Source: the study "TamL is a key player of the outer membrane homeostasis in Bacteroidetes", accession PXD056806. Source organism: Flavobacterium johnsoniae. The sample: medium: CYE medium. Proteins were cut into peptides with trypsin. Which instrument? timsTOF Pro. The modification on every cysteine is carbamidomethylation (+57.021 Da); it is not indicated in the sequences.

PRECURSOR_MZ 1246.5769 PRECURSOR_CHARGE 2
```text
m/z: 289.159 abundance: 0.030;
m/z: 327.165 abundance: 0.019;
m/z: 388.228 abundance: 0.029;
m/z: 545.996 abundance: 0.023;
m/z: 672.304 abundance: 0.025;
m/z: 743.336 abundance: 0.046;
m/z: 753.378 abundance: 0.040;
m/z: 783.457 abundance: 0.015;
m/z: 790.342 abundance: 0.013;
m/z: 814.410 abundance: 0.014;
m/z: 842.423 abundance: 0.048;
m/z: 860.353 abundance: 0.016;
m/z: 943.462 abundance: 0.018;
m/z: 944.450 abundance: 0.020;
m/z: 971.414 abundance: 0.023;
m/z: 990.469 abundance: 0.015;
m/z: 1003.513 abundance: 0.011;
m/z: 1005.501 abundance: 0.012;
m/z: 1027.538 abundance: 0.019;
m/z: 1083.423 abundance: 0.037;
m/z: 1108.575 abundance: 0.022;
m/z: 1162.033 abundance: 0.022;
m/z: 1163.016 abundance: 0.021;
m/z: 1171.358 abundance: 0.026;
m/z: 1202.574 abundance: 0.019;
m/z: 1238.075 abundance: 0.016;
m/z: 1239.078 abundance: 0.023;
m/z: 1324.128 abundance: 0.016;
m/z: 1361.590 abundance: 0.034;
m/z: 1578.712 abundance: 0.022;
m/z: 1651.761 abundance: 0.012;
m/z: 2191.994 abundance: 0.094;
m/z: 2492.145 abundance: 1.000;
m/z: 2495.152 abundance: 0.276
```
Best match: AVMPDGTAVTTMDAQSYYTTVGGR (confidence 90%)
Modified residues: none | Theoretical neutral mass: 2491.1359 Da | Share of listed intensity explained: 63% | Protein's organism: Flavobacterium johnsoniae | Residues whose order the peaks leave open: A1-T7, T11-D13, Q15-Y17, Y18-T20, G22-R24
Fragment annotation:
- 2492.145: precursor
- 842.423: b9
- 743.336: b8
- 753.378: y7
- 1361.590: b14
- 289.159: y3
- 388.228: y4
- 672.304: b7
- 1202.574: y11
- 943.462: b10
- 1238.075: precursor-NH3++
- 814.410: a9